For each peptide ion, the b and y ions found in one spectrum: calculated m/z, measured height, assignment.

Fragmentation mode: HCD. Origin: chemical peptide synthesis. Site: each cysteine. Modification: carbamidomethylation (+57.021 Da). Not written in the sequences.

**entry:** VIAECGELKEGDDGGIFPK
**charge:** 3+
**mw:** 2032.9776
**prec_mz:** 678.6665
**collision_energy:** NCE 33
#mass/charge  RA [%]  assignment
147.11  24  y1
213.16  44  b2
244.17  85  y2
284.20  10  b3
391.23  27  y3
581.79  7  y11^2+
618.36  15  y6
731.36  15  y14^2+
733.39  10  y7
811.38  35  y15^2+
875.90  16  y16^2+
905.44  19  y9
911.42  100  y17^2+
967.96  11  y18^2+
1034.48  24  y10
1162.57  12  y11
1275.66  6  y12

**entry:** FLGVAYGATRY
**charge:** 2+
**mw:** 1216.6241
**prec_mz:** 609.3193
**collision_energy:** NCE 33
#mass/charge  RA [%]  assignment
182.08  6  y1
261.16  28  b2
318.18  37  b3
417.25  3  b4
439.23  3  y3
488.29  1  b5
510.27  5  y4
567.29  34  y5
730.35  46  y6
801.39  84  y7
900.46  12  y8
957.48  100  y9
1070.56  6  y10

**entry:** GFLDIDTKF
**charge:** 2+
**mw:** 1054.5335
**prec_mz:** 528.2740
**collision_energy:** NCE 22
#mass/charge  RA [%]  assignment
166.09  29  y1
205.10  56  b2
294.18  9  y2
318.18  27  b3
395.23  12  y3
426.23  37  y7^2+
433.21  19  b4
445.73  4  b8^2+
499.76  5  y8^2+
510.26  29  y4
546.29  13  b5
623.34  31  y5
661.32  4  b6
738.37  100  y6
762.37  10  b7
851.45  93  y7
890.46  14  b8